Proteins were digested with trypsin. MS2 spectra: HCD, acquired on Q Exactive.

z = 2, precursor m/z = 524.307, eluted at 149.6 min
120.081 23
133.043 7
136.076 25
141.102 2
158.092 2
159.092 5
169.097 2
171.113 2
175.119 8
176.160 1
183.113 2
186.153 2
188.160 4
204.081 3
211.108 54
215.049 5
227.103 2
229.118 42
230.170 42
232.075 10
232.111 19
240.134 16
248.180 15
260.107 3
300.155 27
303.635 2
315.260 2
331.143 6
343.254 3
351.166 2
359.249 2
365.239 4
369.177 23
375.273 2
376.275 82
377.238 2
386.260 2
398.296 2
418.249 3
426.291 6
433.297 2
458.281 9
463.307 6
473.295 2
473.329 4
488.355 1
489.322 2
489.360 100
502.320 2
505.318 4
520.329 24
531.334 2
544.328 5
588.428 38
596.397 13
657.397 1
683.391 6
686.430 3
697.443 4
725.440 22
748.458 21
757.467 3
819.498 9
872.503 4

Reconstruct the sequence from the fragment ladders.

Precursor (2+) at m/z 524.307: neutral mass 1046.599 Da.

Series: y; read from: C-terminus; start: water plus a proton (19.018):
y1 376.275: +357.257 = K(+229.16)
y2 489.360: +113.085 = L/I
y3 588.428: +99.068 = V
y4 748.458: +160.030 = C(+57.02)
y5 819.498: +71.040 = A
Remaining mass between the last y ion and MH+: 228.11 = tentatively D + L/I, or E + V, or M + P, order unknown

b series, read from the N-terminus, starting from a proton (1.007):
b2 229.118: +228.111 = tentatively D + L/I, or E + V, or M + P, order unknown
b3 300.155: +71.037 = A

From these steps alone: <gap 228.111>AC[+57.0215]VLK[+229.1629]. Leu and Ile weigh the same, so both are written L.

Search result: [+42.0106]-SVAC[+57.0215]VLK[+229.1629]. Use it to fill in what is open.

The gap of 228.111 is [+42.0106]-SV, calculated 228.111.
The peptide's calculated mass is 1046.600 Da.

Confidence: confident, 99%
Peak identities: y1 = 376.275; y2 = 489.360; y3 = 588.428; y4 = 748.458; y5 = 819.498; b2 = 229.118; b3 = 300.155; y1-17 = 359.249; b2-18 = 211.108; internal-VA = 171.113; internal-AC[+57.0215]-28 = 204.081; internal-AC[+57.0215] = 232.075; internal-C[+57.0215]V-28 = 232.111; internal-C[+57.0215]V = 260.107; internal-VAC[+57.0215] = 331.143; imm C(cam) = 133.043; whole tag = 230.170